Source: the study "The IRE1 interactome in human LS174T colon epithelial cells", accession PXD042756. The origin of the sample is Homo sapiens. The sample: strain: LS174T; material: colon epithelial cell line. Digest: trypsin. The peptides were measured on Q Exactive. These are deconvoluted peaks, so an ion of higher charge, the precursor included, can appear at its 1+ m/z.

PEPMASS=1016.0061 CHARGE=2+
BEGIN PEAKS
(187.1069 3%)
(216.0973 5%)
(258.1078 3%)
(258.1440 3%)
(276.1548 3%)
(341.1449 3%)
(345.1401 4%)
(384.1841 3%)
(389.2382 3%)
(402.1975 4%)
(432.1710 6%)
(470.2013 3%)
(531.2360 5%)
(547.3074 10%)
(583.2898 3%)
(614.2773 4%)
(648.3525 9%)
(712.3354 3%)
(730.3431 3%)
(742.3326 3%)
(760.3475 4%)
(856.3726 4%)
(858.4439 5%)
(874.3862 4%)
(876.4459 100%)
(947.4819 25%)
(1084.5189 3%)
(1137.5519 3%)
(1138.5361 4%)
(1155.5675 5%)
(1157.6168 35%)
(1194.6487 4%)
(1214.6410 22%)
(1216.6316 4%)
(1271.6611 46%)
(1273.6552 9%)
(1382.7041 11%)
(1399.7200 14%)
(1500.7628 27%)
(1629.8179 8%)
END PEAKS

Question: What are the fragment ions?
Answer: 276.1548 [y2]; 389.2382 [y3]; 547.3074 [y5]; 648.3525 [y6]; 876.4459 [y8]; 947.4819 [y9]; 1157.6168 [y11]; 1214.6410 [y12]; 1271.6611 [y13]; 1399.7200 [y14]; 1500.7628 [y15]; 1629.8179 [y16]; 187.1069 [b2]; 402.1975 [b4]; 531.2360 [b5]; 760.3475 [b7]; 874.3862 [b9]; 1084.5189 [b11]; 1155.5675 [b12]; 258.1440 [y2-H2O]; 858.4439 [y8-H2O]; 1382.7041 [y14-NH3]; 384.1841 [b4-H2O]; 614.2773 [b6-H2O]; 742.3326 [b7-H2O]; 856.3726 [b9-H2O]; 1137.5519 [b12-H2O]; 1138.5361 [b12-NH3]; 216.0973 [int SQ]; 258.1078 [int QE]; 345.1401 [int SQE]; 432.1710 [int SSQE]

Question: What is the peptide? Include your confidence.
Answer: VSSQETQGGPLAPMTGTIEK 99%

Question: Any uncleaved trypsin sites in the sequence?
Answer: None were missed.

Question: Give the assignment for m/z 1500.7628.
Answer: The peak at m/z 1500.7628 is assigned to y15, which represents the last 15 residues (TQGGPLAPMTGTIEK), charge 1+.